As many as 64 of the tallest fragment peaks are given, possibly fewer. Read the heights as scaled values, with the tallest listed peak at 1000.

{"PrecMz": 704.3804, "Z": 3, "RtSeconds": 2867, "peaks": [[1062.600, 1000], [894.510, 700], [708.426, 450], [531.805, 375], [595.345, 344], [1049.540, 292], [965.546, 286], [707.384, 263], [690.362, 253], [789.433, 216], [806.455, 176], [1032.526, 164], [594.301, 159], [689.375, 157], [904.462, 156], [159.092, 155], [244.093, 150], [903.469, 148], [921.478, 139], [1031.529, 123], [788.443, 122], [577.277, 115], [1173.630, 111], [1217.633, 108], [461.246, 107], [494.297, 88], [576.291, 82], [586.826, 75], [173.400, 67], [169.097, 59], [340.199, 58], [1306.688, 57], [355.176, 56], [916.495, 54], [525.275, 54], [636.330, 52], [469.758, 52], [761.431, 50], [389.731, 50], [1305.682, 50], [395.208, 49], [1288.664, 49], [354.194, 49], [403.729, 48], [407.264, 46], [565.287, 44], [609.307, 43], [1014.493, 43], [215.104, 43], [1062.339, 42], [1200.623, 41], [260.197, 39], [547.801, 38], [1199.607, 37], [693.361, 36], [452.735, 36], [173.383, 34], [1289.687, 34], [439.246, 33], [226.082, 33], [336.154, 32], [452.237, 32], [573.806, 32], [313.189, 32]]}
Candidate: QALQH[+15.9949]LVDQPAWITSFLK
Probability correct: 0.70
Not ruled out: none of these (prob. 0.30)
Neutral mass: 2110.119 Da
Fragment ions: 159.092 Imm-W; 169.097 PA internal; 215.104 VD internal; 244.093 DQ internal; 260.197 y2; 313.189 b3; 336.154 TSF internal; 354.194 b6^2+; 355.176 PAW internal; 403.729 b7^2+; 407.264 y3; 439.246 y7-NH3^2+; 452.237 b8-H2O^2+; 452.735 b8-NH3^2+; 461.246 b8^2+; 494.297 y4; 525.275 b9^2+; 531.805 y9^2+; 565.287 b10-NH3^2+; 573.806 b10^2+; 576.291 b5-H2O; 577.277 b5-NH3; 586.826 y10-H2O^2+; 594.301 b5; 595.345 y5; 689.375 b6-H2O; 690.362 b6-NH3; 693.361 b12-H2O^2+; 707.384 b6; 708.426 y6; 788.443 b7-H2O; 789.433 b7-NH3; 806.455 b7; 894.510 y7; 903.469 b8-H2O; 904.462 b8-NH3; 921.478 b8; 965.546 y8; 1031.529 b9-H2O; 1032.526 b9-NH3; 1049.540 b9; 1062.600 y9; 1173.630 y10-NH3; 1199.607 b11-H2O; 1217.633 b11; 1288.664 y11-NH3; 1305.682 y11; 1306.688 y11 iso1

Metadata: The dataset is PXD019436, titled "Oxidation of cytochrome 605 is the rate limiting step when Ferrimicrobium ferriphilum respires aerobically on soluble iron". Biological source: Ferrimicrobium acidiphilum DSM 19497. Digest: trypsin. MS/MS on Orbitrap Fusion, fragmentation by HCD.